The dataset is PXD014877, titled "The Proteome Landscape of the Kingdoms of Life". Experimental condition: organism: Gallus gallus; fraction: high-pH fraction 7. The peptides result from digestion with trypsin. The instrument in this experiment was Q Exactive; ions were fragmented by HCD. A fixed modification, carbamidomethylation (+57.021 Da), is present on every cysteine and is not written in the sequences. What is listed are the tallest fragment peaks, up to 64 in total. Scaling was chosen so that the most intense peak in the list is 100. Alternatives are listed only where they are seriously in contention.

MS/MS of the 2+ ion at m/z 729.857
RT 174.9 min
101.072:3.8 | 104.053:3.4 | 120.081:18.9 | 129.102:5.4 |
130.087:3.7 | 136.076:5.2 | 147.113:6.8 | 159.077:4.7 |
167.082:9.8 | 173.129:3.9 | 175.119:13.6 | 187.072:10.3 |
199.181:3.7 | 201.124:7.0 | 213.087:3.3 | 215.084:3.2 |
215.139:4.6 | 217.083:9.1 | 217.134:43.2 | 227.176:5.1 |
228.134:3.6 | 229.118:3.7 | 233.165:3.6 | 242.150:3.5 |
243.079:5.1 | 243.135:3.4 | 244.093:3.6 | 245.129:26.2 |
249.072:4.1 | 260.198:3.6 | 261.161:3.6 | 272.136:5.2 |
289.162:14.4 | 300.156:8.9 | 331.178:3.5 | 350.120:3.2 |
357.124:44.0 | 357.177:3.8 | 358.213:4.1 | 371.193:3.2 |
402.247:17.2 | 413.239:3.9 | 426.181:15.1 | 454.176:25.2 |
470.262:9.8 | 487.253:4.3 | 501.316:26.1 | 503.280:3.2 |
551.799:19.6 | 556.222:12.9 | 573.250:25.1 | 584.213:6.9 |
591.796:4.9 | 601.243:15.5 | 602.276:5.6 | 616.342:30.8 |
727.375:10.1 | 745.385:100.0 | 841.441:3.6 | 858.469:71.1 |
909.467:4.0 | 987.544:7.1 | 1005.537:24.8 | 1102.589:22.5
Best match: (-17.03)-QMNPFIEDVLNR, probability 99%
PTMs: cyclisation to pyroglutamate on the N-terminus | Molecular formula: C64H99N17O20S | Calculated mass: 1457.6973 Da | Share of listed intensity explained: 78% | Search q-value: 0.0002 | Protein's organism: Gallus gallus | Measured neutral mass: 1457.699 Da | Residues the ladder does not order: Q1-M2
Fragment matches:
101.072:3.8 "immonium Q" | 104.053:3.4 "immonium M" | 120.081:18.9 "immonium F" | 129.102:5.4 "?" |
130.087:3.7 "?" | 136.076:5.2 "?" | 147.113:6.8 "?" | 159.077:4.7 "?" |
167.082:9.8 "?" | 173.129:3.9 "?" | 175.119:13.6 "y1+" | 187.072:10.3 "?" |
199.181:3.7 "?" | 201.124:7.0 "?" | 213.087:3.3 "?" | 215.084:3.2 "a2+" |
215.139:4.6 "internal IE-CO" | 217.083:9.1 "?" | 217.134:43.2 "internal PF-CO" | 227.176:5.1 "?" |
228.134:3.6 "internal LN" | 229.118:3.7 "?" | 233.165:3.6 "internal FI-CO" | 242.150:3.5 "?" |
243.079:5.1 "b2+" | 243.135:3.4 "internal IE" | 244.093:3.6 "?" | 245.129:26.2 "internal PF" |
249.072:4.1 "?" | 260.198:3.6 "?" | 261.161:3.6 "internal FI" | 272.136:5.2 "y2-NH3+" |
289.162:14.4 "y2+" | 300.156:8.9 "?" | 331.178:3.5 "?" | 350.120:3.2 "?" |
357.124:44.0 "b3+" | 357.177:3.8 "?" | 358.213:4.1 "internal PFI" | 371.193:3.2 "?" |
402.247:17.2 "y3+" | 413.239:3.9 "?" | 426.181:15.1 "a4+" | 454.176:25.2 "b4+" |
470.262:9.8 "?" | 487.253:4.3 "internal PFIE" | 501.316:26.1 "y4+" | 503.280:3.2 "?" |
551.799:19.6 "y9++" | 556.222:12.9 "?" | 573.250:25.1 "a5+" | 584.213:6.9 "b5-NH3+" |
591.796:4.9 "?" | 601.243:15.5 "b5+" | 602.276:5.6 "?" | 616.342:30.8 "y5+" |
727.375:10.1 "y6-H2O+" | 745.385:100.0 "y6+" | 841.441:3.6 "y7-NH3+" | 858.469:71.1 "y7+" |
909.467:4.0 "?" | 987.544:7.1 "?" | 1005.537:24.8 "y8+" | 1102.589:22.5 "y9+"